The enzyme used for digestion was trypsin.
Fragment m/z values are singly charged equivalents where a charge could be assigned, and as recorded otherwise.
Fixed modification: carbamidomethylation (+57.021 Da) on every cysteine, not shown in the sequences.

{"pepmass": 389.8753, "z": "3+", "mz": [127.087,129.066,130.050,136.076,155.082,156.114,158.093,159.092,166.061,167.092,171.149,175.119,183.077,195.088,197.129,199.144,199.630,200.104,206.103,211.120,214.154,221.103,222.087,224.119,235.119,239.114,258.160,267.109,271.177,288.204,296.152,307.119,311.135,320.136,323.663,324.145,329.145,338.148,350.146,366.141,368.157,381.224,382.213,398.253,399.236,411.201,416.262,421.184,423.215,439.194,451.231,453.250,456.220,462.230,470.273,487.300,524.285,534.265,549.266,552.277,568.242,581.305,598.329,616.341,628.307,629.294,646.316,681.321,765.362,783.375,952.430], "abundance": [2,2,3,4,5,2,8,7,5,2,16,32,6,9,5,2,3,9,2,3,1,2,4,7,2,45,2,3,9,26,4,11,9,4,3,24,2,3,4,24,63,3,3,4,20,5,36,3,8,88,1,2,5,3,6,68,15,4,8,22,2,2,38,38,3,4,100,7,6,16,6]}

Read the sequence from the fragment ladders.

The neutral mass calculated from the precursor m/z 389.8753 and charge 3+ is 1166.604 Da.

y ions read from the C-terminal end; the starting point is water plus a proton (19.018):
y1 175.119: +156.101 = R
y2 288.204: +113.085 = L/I
y3 416.262: +128.058 = Q
y4 487.300: +71.038 = A
y5 616.341: +129.041 = E
Going from the last y ion to the whole peptide (MH+): 551.27 = a stretch that the mass alone does not identify

Here is the b series, read from the N-terminus and starting from a proton (1.007):
b2 239.114: +238.107 = tentatively H + T, order unknown
b3 368.157: +129.043 = E
b4 439.194: +71.037 = A
b5 552.277: +113.083 = L/I
b6 681.321: +129.044 = E

The steps fix <gap 238.107>EALEAQLR, where a mass stands for residues that they leave open. Leu and Ile weigh the same, so both are written L.

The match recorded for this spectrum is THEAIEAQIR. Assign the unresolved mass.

- TH: calculated 238.107, observed 238.107
Total: 1166.604 Da calculated, 1166.604 Da from the precursor.

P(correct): 0.99
Interpreted peaks: 439.194 [b4], 487.300 [y4], 368.157 [b3], 239.114 [b2], 598.329 [y5-H2O], 616.341 [y5], 416.262 [y3], 175.119 [y1], 288.204 [y2], 552.277 [b5], 399.236 [y3-NH3], 524.285 [a5], 311.135 [int EAQ-H2O], 271.177 [y2-NH3], 200.104 [int AQ], 158.093 [y1-NH3], 681.321 [b6], 470.273 [y4-NH3], 411.201 [a4], 350.146 [b3-H2O], 320.136 [int HEA-H2O], 534.265 [b5-H2O], 398.253 [y3-H2O], 338.148 [int HEA], 267.109 [int HE], 421.184 [b4-H2O], 211.120 [a2], 221.103 [b2-H2O], 329.145 [int EAQ], 451.231 [int HEAI]